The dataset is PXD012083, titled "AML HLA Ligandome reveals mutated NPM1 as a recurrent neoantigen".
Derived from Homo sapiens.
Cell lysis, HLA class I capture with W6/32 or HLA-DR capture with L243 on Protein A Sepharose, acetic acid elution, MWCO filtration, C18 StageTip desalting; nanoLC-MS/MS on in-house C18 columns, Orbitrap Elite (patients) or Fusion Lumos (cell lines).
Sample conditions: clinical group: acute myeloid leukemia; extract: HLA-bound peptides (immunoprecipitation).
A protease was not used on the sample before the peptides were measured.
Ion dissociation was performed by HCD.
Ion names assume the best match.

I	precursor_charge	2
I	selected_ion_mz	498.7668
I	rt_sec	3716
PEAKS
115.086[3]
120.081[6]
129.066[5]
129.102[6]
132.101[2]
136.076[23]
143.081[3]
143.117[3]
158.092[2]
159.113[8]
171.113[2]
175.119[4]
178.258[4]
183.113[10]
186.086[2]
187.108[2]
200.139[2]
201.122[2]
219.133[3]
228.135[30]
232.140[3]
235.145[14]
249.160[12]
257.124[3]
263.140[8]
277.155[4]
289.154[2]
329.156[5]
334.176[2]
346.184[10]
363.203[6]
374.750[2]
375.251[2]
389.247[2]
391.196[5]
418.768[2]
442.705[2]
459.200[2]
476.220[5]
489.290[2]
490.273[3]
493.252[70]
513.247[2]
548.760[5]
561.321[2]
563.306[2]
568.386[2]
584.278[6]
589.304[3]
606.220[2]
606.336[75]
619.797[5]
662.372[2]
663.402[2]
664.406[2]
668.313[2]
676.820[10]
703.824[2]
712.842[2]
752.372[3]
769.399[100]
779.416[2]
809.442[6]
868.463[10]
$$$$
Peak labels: 120.081 (immonium F); 129.066 (b2); 136.076 (immonium Y); 143.117 (int. AV-CO); 158.092 (y1-NH3); 171.113 (int. AV); 175.119 (y1); 200.139 (a3); 228.135 (b3); 232.140 (y2); 235.145 (int. VY-CO); 249.160 (int. YI-CO); 263.140 (int. VY); 277.155 (int. YI); 329.156 (y3-NH3); 334.176 (int. AVY); 346.184 (y3); 363.203 (a4); 391.196 (b4); 476.220 (y4-NH3); 493.252 (y4); 589.304 (y5-NH3); 606.336 (y5); 752.372 (y6-NH3); 769.399 (y6); 868.463 (y7)
Candidate sequences:
  GAVYIFNGR (prob. 99%)
Molecular formula: C46H69N13O12
Mass error: +0.2 ppm
From protein: Integrin alpha-L (ITGAL, P20701)
Precursor neutral mass: 995.519 Da